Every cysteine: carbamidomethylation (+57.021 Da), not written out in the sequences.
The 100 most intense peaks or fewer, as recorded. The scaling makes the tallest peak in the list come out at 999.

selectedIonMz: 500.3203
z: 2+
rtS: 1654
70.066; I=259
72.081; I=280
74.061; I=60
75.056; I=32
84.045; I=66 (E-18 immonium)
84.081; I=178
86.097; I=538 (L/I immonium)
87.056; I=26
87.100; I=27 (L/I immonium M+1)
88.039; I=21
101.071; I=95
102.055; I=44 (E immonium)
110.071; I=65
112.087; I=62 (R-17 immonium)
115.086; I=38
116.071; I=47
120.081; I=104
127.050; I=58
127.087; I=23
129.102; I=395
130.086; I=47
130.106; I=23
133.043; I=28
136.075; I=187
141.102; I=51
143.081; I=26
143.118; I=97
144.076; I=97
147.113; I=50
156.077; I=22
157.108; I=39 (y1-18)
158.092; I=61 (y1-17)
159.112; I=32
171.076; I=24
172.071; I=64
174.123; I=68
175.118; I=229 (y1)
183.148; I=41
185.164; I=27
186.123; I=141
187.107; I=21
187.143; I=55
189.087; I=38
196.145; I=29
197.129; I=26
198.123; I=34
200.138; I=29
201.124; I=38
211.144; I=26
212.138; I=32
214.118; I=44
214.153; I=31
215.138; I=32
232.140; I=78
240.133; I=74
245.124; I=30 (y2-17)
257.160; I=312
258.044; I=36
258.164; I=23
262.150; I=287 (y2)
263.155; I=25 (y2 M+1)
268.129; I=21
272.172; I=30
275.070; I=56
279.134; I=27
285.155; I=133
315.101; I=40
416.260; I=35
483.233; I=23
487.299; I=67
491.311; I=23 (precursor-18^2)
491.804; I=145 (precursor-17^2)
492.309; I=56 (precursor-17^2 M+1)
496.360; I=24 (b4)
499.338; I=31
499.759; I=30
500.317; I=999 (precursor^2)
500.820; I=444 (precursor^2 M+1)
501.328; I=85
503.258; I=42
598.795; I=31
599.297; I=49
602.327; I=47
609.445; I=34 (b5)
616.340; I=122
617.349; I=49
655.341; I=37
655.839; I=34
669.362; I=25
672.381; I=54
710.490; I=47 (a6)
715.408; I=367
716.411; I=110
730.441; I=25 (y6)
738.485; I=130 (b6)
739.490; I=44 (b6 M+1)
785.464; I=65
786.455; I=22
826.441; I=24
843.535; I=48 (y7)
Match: RLILIESR (near certain)
PTMs: none; Molecular formula: C44H82N14O12; Error: +2.4 ppm; Share of listed intensity explained: 39%; Bond coverage: 6 of 7; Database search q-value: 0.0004; Protein: Small ribosomal subunit protein uS15 (RPS13, P62277)

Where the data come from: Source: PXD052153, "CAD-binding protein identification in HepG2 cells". The analysed material came from Homo sapiens. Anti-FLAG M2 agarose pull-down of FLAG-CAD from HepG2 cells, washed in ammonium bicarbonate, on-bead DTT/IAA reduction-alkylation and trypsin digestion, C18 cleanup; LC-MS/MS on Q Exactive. Recorded for this sample: strain: HepG2; material: cell lysate; genotype: stable expression of FLAG-tagged CAD; treatment: pull-down with bait FLAG-CAD; extract: anti-FLAG M2 affinity purification, on-bead tryptic digest. Protein cleavage by trypsin. For these measurements the instrument was Q Exactive and fragmentation was done by HCD.